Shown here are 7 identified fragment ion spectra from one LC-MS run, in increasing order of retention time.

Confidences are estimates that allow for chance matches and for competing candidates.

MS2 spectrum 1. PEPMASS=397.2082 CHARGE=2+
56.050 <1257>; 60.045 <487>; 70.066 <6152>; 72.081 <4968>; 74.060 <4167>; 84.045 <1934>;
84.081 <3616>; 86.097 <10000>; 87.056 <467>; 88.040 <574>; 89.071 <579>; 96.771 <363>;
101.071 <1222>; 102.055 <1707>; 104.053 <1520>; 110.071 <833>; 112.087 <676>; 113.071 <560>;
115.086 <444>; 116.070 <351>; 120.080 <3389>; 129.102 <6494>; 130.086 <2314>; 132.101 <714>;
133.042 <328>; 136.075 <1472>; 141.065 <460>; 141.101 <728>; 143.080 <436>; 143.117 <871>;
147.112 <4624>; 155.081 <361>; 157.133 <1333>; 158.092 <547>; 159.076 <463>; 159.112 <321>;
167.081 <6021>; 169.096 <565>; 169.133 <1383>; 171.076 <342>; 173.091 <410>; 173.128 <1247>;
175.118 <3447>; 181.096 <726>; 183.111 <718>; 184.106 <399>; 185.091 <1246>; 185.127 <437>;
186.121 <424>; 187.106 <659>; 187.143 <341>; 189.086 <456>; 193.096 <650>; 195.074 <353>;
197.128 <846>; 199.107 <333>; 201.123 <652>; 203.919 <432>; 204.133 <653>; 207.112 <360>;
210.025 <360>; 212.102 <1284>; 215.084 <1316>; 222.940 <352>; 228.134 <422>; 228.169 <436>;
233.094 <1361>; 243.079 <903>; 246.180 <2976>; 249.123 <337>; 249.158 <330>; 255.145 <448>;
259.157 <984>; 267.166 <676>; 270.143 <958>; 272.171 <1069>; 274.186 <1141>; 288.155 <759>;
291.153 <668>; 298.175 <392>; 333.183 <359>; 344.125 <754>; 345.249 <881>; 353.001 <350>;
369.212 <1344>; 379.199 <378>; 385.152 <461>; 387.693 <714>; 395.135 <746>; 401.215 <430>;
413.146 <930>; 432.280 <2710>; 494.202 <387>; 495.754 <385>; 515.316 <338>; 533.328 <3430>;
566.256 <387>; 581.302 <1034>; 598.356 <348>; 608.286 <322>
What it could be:
1. EMTSVVK, secure
Chemical formula: C33H60N8O12S
Intensity explained: 39%
Residues the ladder does not order: E1-M2
Fragment matches: 147.112 = y1 | 246.180 = y2 | 345.249 = y3 | 432.280 = y4 | 533.328 = y5 | 267.166 = y5(2+) | 129.102 = y1-H2O | 130.086 = y1-NH3 | 228.169 = y2-H2O | 515.316 = y5-H2O | 243.079 = b2-H2O | 344.125 = b3-H2O | 102.055 = a1 | 233.094 = a2 | 270.143 = int. TSV-H2O | 288.155 = int. TSV | 60.045 = imm S | 72.081 = imm V | 74.060 = imm T | 84.045 = imm E-H2O | 84.081 = imm K-NH3 | 104.053 = imm M

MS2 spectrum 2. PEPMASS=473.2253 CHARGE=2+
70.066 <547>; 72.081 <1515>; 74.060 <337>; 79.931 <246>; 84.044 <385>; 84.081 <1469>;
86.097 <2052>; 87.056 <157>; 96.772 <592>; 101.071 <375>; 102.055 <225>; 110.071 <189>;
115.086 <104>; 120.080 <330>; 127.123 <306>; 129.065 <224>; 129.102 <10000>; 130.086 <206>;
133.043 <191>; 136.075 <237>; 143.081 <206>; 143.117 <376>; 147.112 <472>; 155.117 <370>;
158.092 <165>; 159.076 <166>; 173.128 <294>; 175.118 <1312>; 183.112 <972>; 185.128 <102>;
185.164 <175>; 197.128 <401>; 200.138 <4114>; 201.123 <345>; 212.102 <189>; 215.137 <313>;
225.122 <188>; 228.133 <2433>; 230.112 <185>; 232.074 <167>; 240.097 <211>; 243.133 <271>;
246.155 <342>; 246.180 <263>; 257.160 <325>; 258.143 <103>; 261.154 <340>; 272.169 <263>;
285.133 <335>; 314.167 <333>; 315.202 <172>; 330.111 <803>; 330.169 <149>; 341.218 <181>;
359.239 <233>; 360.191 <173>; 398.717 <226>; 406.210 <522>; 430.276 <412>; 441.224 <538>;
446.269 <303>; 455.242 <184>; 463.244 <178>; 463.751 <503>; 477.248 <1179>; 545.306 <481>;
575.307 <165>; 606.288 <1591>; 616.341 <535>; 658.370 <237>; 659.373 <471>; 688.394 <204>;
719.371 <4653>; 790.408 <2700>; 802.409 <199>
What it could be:
1. (pyro)-QAM(ox)ADALAR, probable
Chemical formula: C38H64N12O14S
Intensity explained: 15%
Residues the ladder does not order: Q1-M3
Fragment matches: 175.118 = y1 | 246.155 = y2 | 359.239 = y3 | 430.276 = y4 | 545.306 = y5 | 616.341 = y6 | 330.111 = b3 | 158.092 = y1-NH3 | 84.044 = a1 | 441.224 = precursor-CH4SO(2+) | 86.097 = imm L/I | 101.071 = imm Q

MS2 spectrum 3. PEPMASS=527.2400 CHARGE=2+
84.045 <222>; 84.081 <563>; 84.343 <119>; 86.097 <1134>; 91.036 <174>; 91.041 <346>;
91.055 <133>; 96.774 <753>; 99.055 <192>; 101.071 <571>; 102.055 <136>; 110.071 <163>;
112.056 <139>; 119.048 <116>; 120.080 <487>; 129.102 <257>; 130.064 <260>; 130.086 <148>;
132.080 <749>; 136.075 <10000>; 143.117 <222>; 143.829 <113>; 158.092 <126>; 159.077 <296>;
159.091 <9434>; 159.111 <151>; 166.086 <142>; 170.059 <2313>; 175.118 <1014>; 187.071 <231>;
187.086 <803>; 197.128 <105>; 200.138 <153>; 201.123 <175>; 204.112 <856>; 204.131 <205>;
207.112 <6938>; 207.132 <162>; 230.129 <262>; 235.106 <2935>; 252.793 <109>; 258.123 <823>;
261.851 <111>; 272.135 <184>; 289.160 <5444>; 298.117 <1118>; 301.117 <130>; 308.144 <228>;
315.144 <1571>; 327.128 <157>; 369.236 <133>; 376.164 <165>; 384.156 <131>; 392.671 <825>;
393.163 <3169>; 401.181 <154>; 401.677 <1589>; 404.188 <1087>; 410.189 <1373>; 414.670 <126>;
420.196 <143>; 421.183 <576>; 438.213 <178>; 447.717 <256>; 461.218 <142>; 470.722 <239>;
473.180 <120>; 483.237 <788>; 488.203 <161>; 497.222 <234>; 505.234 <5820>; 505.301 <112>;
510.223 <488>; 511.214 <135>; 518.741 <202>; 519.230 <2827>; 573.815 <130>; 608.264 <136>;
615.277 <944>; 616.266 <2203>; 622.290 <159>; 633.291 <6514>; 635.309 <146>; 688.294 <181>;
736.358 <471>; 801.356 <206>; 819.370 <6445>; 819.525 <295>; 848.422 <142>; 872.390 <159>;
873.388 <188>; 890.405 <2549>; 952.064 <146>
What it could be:
1. YAWQTDNR, secure
Chemical formula: C46H64N14O15
Intensity explained: 73%
Residues the ladder does not order: none
Fragment matches: 175.118 = y1 | 289.160 = y2 | 404.188 = y3 | 505.234 = y4 | 633.291 = y5 | 819.370 = y6 | 410.189 = y6(2+) | 890.405 = y7 | 235.106 = b2 | 421.183 = b3 | 158.092 = y1-NH3 | 272.135 = y2-NH3 | 488.203 = y4-NH3 | 615.277 = y5-H2O | 616.266 = y5-NH3 | 308.144 = y5-H2O(2+) | 801.356 = y6-H2O | 401.181 = y6-H2O(2+) | 401.677 = y6-NH3(2+) | 872.390 = y7-H2O | 873.388 = y7-NH3 | 207.112 = a2 | 230.129 = int. AW-CO | 258.123 = int. AW | 315.144 = int. WQ | 84.045 = imm Q-NH3 | 101.071 = imm Q | 136.075 = imm Y | 159.091 = imm W

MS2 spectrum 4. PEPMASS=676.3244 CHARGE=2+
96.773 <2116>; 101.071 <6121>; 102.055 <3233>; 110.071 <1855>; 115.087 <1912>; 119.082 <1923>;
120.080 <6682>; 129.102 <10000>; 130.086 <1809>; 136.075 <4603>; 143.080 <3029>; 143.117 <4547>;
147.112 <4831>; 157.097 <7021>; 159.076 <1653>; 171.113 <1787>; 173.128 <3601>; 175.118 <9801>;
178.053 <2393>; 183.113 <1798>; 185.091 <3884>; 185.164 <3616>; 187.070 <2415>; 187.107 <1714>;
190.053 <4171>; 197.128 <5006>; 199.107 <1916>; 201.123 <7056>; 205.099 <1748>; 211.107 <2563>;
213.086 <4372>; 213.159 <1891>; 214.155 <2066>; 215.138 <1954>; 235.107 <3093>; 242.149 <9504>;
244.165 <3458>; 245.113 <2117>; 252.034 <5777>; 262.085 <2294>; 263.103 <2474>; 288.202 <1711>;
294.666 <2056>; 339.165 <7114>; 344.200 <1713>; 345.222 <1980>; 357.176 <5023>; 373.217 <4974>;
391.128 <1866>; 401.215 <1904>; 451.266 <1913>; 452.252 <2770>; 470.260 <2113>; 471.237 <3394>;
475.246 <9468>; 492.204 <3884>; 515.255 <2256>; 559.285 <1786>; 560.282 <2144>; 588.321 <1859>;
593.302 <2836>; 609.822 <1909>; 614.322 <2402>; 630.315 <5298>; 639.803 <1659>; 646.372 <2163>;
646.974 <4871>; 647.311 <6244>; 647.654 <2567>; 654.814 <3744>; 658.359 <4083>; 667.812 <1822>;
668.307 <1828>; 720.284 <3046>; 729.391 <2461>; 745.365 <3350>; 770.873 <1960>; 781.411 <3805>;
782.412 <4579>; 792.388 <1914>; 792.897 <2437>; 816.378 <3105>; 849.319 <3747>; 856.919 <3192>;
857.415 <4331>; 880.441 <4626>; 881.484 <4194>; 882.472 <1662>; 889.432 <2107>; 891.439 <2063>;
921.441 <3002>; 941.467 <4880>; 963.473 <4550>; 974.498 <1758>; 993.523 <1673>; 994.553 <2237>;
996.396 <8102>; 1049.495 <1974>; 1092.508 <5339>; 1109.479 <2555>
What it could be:
1. (pyro)-QLADPDVAADPTR, probable
Chemical formula: C57H90N16O22
Intensity explained: 13%
Residues the ladder does not order: Q1-D4, P5-D6, A9-D10, P11-T12
Fragment matches: 175.118 = y1 | 373.217 = y3 | 559.285 = y5 | 630.315 = y6 | 729.391 = y7 | 941.467 = y9 | 471.237 = y9(2+) | 197.128 = a2 | 667.812 = precursor-NH3(2+) | 101.071 = imm Q

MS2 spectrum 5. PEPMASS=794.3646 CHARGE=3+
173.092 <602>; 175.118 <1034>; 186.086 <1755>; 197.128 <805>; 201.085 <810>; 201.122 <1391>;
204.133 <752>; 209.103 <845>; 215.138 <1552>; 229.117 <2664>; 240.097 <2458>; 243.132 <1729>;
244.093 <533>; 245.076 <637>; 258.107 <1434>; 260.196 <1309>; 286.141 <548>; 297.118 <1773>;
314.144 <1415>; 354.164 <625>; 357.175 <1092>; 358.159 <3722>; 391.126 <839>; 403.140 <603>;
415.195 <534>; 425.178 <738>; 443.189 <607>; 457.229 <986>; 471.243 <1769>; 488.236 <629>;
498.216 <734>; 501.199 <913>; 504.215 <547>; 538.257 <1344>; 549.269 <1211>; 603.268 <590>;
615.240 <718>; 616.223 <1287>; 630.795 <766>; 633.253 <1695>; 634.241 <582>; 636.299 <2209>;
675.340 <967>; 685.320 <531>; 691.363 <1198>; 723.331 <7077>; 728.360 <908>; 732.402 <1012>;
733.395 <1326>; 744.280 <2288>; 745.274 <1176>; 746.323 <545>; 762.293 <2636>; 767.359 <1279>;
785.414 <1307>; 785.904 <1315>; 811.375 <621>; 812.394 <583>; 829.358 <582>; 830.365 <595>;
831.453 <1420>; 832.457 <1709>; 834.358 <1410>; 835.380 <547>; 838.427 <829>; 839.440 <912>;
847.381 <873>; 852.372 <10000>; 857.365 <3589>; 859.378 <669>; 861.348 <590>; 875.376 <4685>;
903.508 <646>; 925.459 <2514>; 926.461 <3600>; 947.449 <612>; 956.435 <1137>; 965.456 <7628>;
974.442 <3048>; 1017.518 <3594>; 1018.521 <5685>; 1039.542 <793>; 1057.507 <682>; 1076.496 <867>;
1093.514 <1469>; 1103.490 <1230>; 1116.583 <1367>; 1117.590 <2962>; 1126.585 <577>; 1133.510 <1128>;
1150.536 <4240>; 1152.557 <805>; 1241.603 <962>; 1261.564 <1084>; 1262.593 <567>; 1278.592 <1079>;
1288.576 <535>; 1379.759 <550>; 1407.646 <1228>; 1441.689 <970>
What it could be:
1. ELEM(ox)DQIVEQGQLESSC(cam)EIK, secure
Chemical formula: C97H161N25O40S2
Intensity explained: 57%
Residues the ladder does not order: E1-L2, E3-D5, C17-E18, I19-K20
Fragment matches: 260.196 = y2 | 549.269 = y4 | 636.299 = y5 | 723.331 = y6 | 852.372 = y7 | 965.456 = y8 | 1093.514 = y9 | 1150.536 = y10 | 1278.592 = y11 | 1407.646 = y12 | 243.132 = b2 | 634.241 = b5 | 762.293 = b6 | 875.376 = b7 | 974.442 = b8 | 1103.490 = b9 | 1288.576 = b11 | 834.358 = y7-H2O | 947.449 = y8-H2O | 1076.496 = y9-NH3 | 538.257 = y9-H2O(2+) | 1133.510 = y10-NH3 | 1261.564 = y11-NH3 | 630.795 = y11-H2O(2+) | 354.164 = b3-H2O | 501.199 = b4-H2O | 616.223 = b5-H2O | 744.280 = b6-H2O | 745.274 = b6-NH3 | 811.375 = b7-CH4SO | 857.365 = b7-H2O | 956.435 = b8-H2O | 215.138 = a2 | 847.381 = a7 | 186.086 = int. QG | 201.122 = int. VE-CO | 229.117 = int. VE | 240.097 = int. EQ-H2O | 244.093 = int. DQ | 258.107 = int. EQ | 314.144 = int. QGQ | 357.175 = int. DQI | 391.126 = int. M(ox)DQ | 443.189 = int. EQGQ

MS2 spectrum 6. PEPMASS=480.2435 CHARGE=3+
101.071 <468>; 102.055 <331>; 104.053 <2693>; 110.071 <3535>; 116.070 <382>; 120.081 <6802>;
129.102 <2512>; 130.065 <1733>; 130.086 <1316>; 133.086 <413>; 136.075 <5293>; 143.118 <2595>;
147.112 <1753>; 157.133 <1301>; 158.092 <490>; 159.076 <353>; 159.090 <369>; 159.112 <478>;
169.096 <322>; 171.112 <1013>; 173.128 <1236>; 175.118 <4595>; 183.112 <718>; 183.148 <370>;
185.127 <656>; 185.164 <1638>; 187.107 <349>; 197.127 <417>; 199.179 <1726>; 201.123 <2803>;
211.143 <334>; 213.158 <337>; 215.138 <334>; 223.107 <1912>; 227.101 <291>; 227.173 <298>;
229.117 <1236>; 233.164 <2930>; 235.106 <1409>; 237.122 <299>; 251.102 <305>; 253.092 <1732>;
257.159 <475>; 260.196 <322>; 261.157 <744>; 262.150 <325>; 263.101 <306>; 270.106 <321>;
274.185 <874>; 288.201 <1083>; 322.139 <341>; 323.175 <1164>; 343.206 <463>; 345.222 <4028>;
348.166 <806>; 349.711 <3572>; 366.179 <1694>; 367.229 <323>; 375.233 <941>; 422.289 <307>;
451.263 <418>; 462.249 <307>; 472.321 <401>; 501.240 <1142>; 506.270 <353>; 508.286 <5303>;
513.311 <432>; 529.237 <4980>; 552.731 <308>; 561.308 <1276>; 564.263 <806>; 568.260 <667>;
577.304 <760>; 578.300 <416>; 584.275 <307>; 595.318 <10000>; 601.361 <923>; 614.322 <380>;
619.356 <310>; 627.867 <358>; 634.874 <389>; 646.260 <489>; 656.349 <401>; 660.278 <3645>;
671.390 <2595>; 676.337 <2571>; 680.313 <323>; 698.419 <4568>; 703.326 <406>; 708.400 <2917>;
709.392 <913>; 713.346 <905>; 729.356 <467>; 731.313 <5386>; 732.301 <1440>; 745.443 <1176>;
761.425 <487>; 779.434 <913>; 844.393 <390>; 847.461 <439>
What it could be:
1. HDLYMALSYAVR, secure
Chemical formula: C65H99N17O18S
Intensity explained: 56%
Residues the ladder does not order: H1-D2
Fragment matches: 175.118 = y1 | 274.185 = y2 | 345.222 = y3 | 508.286 = y4 | 595.318 = y5 | 708.400 = y6 | 779.434 = y7 | 253.092 = b2 | 366.179 = b3 | 529.237 = b4 | 660.278 = b5 | 731.313 = b6 | 844.393 = b7 | 158.092 = y1-NH3 | 257.159 = y2-NH3 | 577.304 = y5-H2O | 761.425 = y7-H2O | 348.166 = b3-H2O | 501.240 = a4 | 143.118 = int. AV-CO | 157.133 = int. AL-CO | 171.112 = int. AV | 173.128 = int. LS-CO | 183.112 = int. LS-H2O | 185.127 = int. AL | 201.123 = int. LS | 223.107 = int. SY-CO | 229.117 = int. DL | 235.106 = int. YA | 251.102 = int. SY | 322.139 = int. SYA | 104.053 = imm M | 110.071 = imm H | 136.075 = imm Y

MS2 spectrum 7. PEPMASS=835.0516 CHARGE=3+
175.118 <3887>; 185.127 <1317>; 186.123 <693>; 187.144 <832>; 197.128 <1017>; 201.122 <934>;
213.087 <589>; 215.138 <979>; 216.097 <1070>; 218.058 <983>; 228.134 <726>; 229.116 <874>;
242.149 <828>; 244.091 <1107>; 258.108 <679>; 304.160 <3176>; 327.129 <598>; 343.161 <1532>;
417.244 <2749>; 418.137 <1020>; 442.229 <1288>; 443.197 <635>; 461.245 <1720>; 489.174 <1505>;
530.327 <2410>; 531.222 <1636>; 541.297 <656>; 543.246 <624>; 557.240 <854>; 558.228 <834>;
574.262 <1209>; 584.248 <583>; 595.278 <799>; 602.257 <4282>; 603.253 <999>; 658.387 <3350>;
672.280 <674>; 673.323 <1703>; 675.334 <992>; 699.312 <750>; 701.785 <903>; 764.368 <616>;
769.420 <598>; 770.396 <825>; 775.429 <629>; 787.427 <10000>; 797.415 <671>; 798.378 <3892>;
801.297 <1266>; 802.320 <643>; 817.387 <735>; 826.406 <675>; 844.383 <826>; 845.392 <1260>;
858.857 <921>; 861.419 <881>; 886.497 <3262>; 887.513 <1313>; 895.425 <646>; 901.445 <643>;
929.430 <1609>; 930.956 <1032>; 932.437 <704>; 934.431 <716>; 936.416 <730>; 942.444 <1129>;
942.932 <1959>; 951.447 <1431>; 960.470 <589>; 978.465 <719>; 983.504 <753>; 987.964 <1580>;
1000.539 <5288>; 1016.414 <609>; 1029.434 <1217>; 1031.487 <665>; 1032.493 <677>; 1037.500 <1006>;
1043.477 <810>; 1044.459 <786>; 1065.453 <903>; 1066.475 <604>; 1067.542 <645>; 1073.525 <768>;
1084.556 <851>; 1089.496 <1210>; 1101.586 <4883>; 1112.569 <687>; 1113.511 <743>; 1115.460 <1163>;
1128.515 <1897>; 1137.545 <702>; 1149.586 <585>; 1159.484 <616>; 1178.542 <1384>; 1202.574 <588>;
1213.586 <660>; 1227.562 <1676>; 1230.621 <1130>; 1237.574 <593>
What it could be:
1. LAGC(cam)EAPVMDDNETNVEQLLER, secure
Chemical formula: C102H167N29O40S2
Intensity explained: 56%
Residues the ladder does not order: L1-A2, C4-E5, M9-N12
Fragment matches: 175.118 = y1 | 304.160 = y2 | 417.244 = y3 | 530.327 = y4 | 658.387 = y5 | 787.427 = y6 | 886.497 = y7 | 1000.539 = y8 | 1101.586 = y9 | 1230.621 = y10 | 951.447 = y16(2+) | 185.127 = b2 | 242.149 = b3 | 531.222 = b5 | 602.257 = b6 | 699.312 = b7 | 798.378 = b8 | 769.420 = y6-H2O | 770.396 = y6-NH3 | 983.504 = y8-NH3 | 1084.556 = y9-NH3 | 844.383 = y14-H2O(2+) | 942.444 = y16-H2O(2+) | 942.932 = y16-NH3(2+) | 584.248 = b6-H2O | 574.262 = a6 | 197.128 = int. PV | 201.122 = int. VE-CO | 216.097 = int. TN | 218.058 = int. GC(cam) | 229.116 = int. VE | 244.091 = int. NE | 258.108 = int. EQ | 343.161 = int. NVE | 418.137 = int. AGC(cam)E | 443.197 = int. PVMD

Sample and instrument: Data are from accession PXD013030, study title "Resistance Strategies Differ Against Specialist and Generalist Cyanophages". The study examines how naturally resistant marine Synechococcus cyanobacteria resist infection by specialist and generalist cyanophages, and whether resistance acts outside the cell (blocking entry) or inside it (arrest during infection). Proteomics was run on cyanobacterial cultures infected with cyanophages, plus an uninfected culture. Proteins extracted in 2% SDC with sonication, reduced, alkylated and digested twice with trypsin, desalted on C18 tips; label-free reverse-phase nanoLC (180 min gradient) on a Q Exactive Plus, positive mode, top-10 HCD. The digesting enzyme was trypsin. The technique used to fragment the peptides was HCD.